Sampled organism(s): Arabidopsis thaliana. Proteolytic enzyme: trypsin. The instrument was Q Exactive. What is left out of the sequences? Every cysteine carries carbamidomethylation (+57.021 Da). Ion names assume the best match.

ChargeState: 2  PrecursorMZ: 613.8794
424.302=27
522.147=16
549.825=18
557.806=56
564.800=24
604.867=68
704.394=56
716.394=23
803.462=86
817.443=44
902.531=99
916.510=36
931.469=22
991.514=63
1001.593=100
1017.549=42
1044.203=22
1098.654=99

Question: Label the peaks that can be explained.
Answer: y10²⁺ = 549.825, prec-H2O²⁺ = 604.867, y6 = 704.394, y7 = 803.462, y8 = 902.531, y9 = 1001.593, y10 = 1098.654

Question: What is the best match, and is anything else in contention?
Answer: KPVVVSILSER
Assignment confidence: firm, 99%